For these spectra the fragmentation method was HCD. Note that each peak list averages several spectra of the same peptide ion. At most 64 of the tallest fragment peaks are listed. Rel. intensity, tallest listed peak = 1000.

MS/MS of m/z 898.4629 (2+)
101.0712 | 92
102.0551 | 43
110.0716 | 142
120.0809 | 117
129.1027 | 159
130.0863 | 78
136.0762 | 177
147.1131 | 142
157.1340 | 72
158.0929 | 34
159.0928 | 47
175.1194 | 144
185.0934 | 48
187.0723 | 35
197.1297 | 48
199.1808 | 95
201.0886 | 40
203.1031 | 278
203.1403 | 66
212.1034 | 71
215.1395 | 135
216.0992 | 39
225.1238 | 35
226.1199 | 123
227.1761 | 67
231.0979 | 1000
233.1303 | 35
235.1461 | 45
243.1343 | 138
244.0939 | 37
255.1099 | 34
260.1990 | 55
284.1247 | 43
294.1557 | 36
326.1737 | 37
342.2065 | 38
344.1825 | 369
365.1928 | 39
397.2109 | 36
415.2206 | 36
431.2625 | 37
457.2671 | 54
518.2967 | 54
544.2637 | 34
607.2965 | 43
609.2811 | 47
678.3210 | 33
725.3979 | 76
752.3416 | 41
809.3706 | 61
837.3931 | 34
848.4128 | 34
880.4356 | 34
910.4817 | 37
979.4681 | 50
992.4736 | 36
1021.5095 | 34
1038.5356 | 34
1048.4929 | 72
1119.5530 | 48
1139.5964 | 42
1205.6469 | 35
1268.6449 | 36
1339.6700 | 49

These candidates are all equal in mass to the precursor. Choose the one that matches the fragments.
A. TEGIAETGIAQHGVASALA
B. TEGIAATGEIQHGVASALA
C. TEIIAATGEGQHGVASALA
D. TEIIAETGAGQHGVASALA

Select D (TEIIAETGAGQHGVASALA).

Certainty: 99%
Peak labels: {"203.1403": "y2", "725.3979": "y8", "910.4817": "y10", "1038.5356": "y12", "1139.5964": "y13", "1268.6449": "y14", "1339.6700": "y15", "231.0979": "b2", "344.1825": "b3", "457.2671": "b4", "1021.5095": "y12-NH3", "326.1737": "b3-H2O", "203.1031": "a2", "199.1808": "internal II-CO", "201.0886": "internal AE", "215.1395": "internal EI-CO", "225.1238": "internal EI-H2O", "227.1761": "internal II", "243.1343": "internal EI", "294.1557": "internal HGV", "365.1928": "internal HGVA", "415.2206": "internal IAET", "101.0712": "imm(Q)", "102.0551": "imm(E)", "110.0716": "imm(H)"}